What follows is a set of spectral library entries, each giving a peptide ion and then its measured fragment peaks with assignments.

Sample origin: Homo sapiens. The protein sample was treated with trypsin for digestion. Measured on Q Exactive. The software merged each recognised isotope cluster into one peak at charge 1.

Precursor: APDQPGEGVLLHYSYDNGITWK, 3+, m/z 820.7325
> 1013.4934 = 100
> 1412.7747 = 84
> 2049.0081 = 82 y18
> 515.1550 = 74
> 866.4228 = 59
> 386.1114 = 54
> 496.2388 = 53
> 424.1455 = 48
> 1383.6288 = 44 y11
> 1126.5800 = 40
> 199.0712 = 40
> 1088.5984 = 38
> 226.1181 = 38
> 341.1448 = 38 internal-PDQ
> 498.1282 = 35
> 310.1747 = 32
> 213.0869 = 32
> 900.5116 = 31
> 284.1234 = 30 b3
> 434.2396 = 29 y3
> 1083.5117 = 27 y9
> 609.3237 = 27
> 628.2366 = 25
> 1187.6598 = 25
> 301.1515 = 25
> 290.0799 = 24
> 737.3832 = 19
> 2160.0449 = 18 y19-NH3
> 1246.5853 = 18 y10
> 333.1916 = 18 y2
> 412.1732 = 18
> 325.1867 = 17
> 295.1021 = 16
> 226.0828 = 15 internal-GEG-H2O
> 439.2162 = 14
> 1026.0001 = 14
> 169.0968 = 13 b2
> 718.3917 = 12 y6
> 720.3549 = 12
> 848.4125 = 11
> 803.4389 = 11
> 358.1165 = 11
> 243.1089 = 11
> 611.2092 = 10
> 996.4811 = 10 y8
> 208.0710 = 10
> 230.1137 = 9
> 405.1767 = 8
> 407.1189 = 8
> 244.0924 = 8 internal-GEG
> 553.2977 = 8 internal-PGEGVL
> 181.1332 = 7
> 1496.7136 = 7 y12
> 396.1505 = 7
> 2292.0979 = 6 y20
> 565.2010 = 5
> 384.1877 = 5
> 379.1231 = 5
> 403.1628 = 5
> 797.3888 = 5
> 266.1113 = 5 b3-H2O
> 775.3105 = 4
> 604.3420 = 4 y5
> 1247.5715 = 4
Estimated confidence: confident, 99%

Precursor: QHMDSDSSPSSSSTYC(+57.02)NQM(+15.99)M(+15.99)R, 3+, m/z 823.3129
> 871.3116 = 100 y6
> 888.3190 = 94 b8
> 807.3216 = 76 y6-CH4SO
> 870.3033 = 74 b8-H2O
> 1034.3834 = 64 y7
> 711.2922 = 62 y5
> 853.2824 = 55
> 249.0975 = 50 b2-NH3
> 970.3929 = 49
> 647.2960 = 44 y5-CH4SO
> 852.2990 = 31
> 254.1129 = 29
> 323.1356 = 29
> 236.1031 = 23
> 469.1884 = 22 y3
> 758.8073 = 22
> 743.3304 = 22
> 1071.4498 = 21
> 1135.4463 = 20 y8
> 597.2471 = 20 y4
> 834.2809 = 20
> 835.2661 = 19
> 266.1249 = 19 b2
> 614.7328 = 18 b12-H2O(2+)
> 1211.3967 = 18
> 536.2135 = 17
> 517.6947 = 17 y7(2+)
> 1007.4604 = 17
> 436.1641 = 17 y6(2+)
> 697.2272 = 16 b6-NH3
> 1713.4043 = 16
> 791.3087 = 16
> 906.3937 = 16
> 178.0529 = 16
> 495.1704 = 16 b4-NH3
> 405.1917 = 15 y3-CH4SO
> 1550.0647 = 15
> 185.0921 = 15 internal-SP
> 322.1530 = 15 y2
> 1158.4685 = 15 y9-CH4SO
> 1222.4734 = 15 y9
> 1412.4220 = 15
> 1309.4740 = 14
> 427.6541 = 13 y6-NH3(2+)
> 317.1070 = 13
Estimated confidence: confident, 99%